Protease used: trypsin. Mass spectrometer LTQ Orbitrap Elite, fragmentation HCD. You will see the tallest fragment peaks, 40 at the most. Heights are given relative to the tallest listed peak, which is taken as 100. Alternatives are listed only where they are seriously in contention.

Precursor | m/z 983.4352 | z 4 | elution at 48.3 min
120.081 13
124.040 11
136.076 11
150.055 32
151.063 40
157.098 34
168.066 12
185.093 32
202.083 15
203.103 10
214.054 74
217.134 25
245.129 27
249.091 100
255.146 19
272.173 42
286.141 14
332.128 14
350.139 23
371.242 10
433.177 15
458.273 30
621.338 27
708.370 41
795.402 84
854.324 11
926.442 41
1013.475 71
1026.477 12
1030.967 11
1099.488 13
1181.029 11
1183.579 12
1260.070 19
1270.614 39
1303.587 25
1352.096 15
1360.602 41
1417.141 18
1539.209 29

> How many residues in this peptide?
Residues: 36.

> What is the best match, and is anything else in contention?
{"TM[Oxidation]TTNSSDPFLNSGTYHSRDESTDSGLSMSSYSVPR": 0.99}

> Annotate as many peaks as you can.
imm F 120.081, imm Y 136.076, b(2)-64 185.093, NS internal 202.083, TT internal 203.103, PF-28 internal 217.134, PF internal 245.129, b(2) 249.091, y(2)-17 255.146, y(2) 272.173, b(3)-64 286.141, b(3)-18 332.128, b(3) 350.139, y(3) 371.242, b(4)-18 433.177, y(4) 458.273, y(5) 621.338, y(6) 708.370, y(7) 795.402, b(8) 854.324, y(8) 926.442, y(9) 1013.475, y(28)^3+ 1026.477, y(19)^2+ 1030.967, y(20)^2+ 1099.488, y(21)^2+ 1181.029, y(11) 1183.579, y(23)^2+ 1260.070, y(12) 1270.614, y(24)^2+ 1303.587, y(25)-17^2+ 1352.096, y(25)^2+ 1360.602, y(26)^2+ 1417.141, y(28)^2+ 1539.209

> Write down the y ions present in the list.
y2, y3, y4, y5, y6, y7, y8, y9, y11, y12, y19, y20, y21, y23, y24, y25, y26 and y28.

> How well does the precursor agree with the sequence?
Since the calculated m/z is 983.4312, the error works out to +4.1 ppm.

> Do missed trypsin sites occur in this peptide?
Missed cleavages: 1; C-terminal to R19.

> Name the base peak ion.
m/z 249.091, ion b(2), the first 2 residues (TM), charge 1+.